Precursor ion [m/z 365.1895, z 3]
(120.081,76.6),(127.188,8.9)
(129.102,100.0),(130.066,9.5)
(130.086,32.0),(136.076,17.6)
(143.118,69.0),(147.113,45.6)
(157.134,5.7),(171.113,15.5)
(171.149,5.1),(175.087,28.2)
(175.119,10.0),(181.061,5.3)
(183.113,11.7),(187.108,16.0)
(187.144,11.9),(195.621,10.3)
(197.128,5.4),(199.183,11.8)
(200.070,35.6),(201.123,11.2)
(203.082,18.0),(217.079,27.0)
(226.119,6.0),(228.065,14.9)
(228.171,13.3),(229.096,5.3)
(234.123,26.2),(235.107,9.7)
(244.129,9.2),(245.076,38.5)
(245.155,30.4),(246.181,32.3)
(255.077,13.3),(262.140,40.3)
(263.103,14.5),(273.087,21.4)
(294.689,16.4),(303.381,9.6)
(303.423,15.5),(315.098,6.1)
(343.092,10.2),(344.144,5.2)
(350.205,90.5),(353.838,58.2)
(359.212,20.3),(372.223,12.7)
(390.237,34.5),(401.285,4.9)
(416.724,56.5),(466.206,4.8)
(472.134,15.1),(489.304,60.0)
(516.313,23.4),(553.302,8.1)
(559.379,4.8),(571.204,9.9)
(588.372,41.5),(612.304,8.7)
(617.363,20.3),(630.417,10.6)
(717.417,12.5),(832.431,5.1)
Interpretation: NFDEVVKDK
Confidence: secure, 99%
Modified residues: none; Calculated mass: 1092.5451 Da; Mass error: +1.4 ppm; Explained intensity: 57%; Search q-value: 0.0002; Protein: Protein disulfide-isomerase (pdi-2, A0A2B4RVE6); Location: 373-381
Assigned peaks:
(120.081,76.6) = immonium F,(127.188,8.9) = unknown
(129.102,100.0) = y1-H2O,(130.066,9.5) = unknown
(130.086,32.0) = y1-NH3,(136.076,17.6) = unknown
(143.118,69.0) = unknown,(147.113,45.6) = y1
(157.134,5.7) = unknown,(171.113,15.5) = unknown
(171.149,5.1) = unknown,(175.087,28.2) = unknown
(175.119,10.0) = unknown,(181.061,5.3) = unknown
(183.113,11.7) = unknown,(187.108,16.0) = y3-NH3++
(187.144,11.9) = unknown,(195.621,10.3) = y3++
(197.128,5.4) = unknown,(199.183,11.8) = unknown
(200.070,35.6) = unknown,(201.123,11.2) = unknown
(203.082,18.0) = unknown,(217.079,27.0) = unknown
(226.119,6.0) = unknown,(228.065,14.9) = unknown
(228.171,13.3) = int VK,(229.096,5.3) = unknown
(234.123,26.2) = a2,(235.107,9.7) = int FD-CO
(244.129,9.2) = y2-H2O,(245.076,38.5) = int DE
(245.155,30.4) = y4++,(246.181,32.3) = unknown
(255.077,13.3) = unknown,(262.140,40.3) = y2
(263.103,14.5) = int FD,(273.087,21.4) = unknown
(294.689,16.4) = y5++,(303.381,9.6) = unknown
(303.423,15.5) = unknown,(315.098,6.1) = unknown
(343.092,10.2) = unknown,(344.144,5.2) = int DEV
(350.205,90.5) = y6-H2O++,(353.838,58.2) = unknown
(359.212,20.3) = y6++,(372.223,12.7) = y3-H2O
(390.237,34.5) = y3,(401.285,4.9) = unknown
(416.724,56.5) = y7++,(466.206,4.8) = unknown
(472.134,15.1) = unknown,(489.304,60.0) = y4
(516.313,23.4) = unknown,(553.302,8.1) = unknown
(559.379,4.8) = unknown,(571.204,9.9) = unknown
(588.372,41.5) = y5,(612.304,8.7) = unknown
(617.363,20.3) = unknown,(630.417,10.6) = unknown
(717.417,12.5) = y6,(832.431,5.1) = unknown

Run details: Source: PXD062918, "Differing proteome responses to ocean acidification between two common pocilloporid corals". organism=Stylophora pistillata. Sample conditions: material: whole body tissue; treatment: seawater pCO2 ~480 ppm (control); time: 62 days; medium: seawater at 28 C; method: Q Exactive HF, label-free. enzyme=trypsin. The spectra were recorded with HCD fragmentation.